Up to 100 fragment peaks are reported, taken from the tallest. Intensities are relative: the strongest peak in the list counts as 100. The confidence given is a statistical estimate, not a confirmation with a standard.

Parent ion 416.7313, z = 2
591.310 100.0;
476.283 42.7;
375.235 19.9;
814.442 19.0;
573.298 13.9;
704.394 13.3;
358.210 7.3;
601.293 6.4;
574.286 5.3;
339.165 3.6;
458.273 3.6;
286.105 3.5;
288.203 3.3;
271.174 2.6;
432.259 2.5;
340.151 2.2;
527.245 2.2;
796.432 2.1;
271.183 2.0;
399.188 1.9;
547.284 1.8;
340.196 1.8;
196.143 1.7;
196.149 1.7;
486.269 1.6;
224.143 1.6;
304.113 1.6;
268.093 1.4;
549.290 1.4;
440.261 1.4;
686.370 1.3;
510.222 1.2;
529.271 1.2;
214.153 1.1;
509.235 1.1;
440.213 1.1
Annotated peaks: 288.203 y2, 375.235 y3, 476.283 y4, 591.310 y5, 704.394 y6, 271.174 y2-NH3, 358.210 y3-NH3, 458.273 y4-H2O, 573.298 y5-H2O, 574.286 y5-NH3, 339.165 b3-H2O, 340.151 b3-NH3, 440.213 b4-H2O, 527.245 b5-H2O, 214.153 a2, 286.105 internal DTS-H2O, 304.113 internal DTS
Suggested sequence: QIDTSLR [secure]
Formula: C34H61N11O13; Error: +3.6 ppm; Share of listed intensity explained: 81%; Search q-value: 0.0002; Species: Brucella abortus

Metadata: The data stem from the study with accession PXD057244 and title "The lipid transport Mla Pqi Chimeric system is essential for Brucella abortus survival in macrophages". Organism: Brucella abortus. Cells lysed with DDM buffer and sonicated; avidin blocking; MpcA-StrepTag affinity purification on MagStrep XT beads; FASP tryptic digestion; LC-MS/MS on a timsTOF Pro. Experimental condition: material: cell lysate; extract: Strep-tag affinity pull-down of MpcA (MagStrep XT beads). The proteins underwent trypsin digestion. Spectra from timsTOF Pro.